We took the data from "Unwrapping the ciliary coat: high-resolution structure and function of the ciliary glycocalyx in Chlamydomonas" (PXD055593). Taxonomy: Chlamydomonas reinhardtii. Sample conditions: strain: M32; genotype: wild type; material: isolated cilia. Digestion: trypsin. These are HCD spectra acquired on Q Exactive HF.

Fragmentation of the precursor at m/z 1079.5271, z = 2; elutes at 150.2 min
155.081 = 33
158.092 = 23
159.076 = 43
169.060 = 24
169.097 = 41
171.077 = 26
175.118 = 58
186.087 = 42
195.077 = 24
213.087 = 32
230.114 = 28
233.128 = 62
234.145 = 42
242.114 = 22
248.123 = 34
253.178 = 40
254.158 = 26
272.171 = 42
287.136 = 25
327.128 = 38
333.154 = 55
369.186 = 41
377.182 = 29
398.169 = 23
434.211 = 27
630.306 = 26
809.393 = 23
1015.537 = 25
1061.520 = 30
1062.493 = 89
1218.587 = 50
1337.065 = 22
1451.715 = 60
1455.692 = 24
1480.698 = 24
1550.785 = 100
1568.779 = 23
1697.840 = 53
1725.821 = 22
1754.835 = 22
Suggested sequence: SGPYGQIFRPDNFVFGQTGA (highly likely)
PTMs: none | Calculated monoisotopic mass: 2157.0280 Da | Error: +5.4 ppm | Explained intensity: 35% | Cleavages seen: 6 of 19 | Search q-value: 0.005 | Species: Chlamydomonas reinhardtii | Observed mass: 2157.040 Da | Termini: one end was not made by the enzyme
Labelled peaks: 248.123 is y3 | 1455.692 is y13 | 1568.779 is y14 | 242.114 is b3 | 1218.587 is b11 | 1725.821 is b15 | 230.114 is y3-H2O | 1550.785 is y14-H2O | 1697.840 is a15 | 287.136 is GQT internal | 327.128 is PDN internal | 333.154 is FGQ internal | 369.186 is RPD internal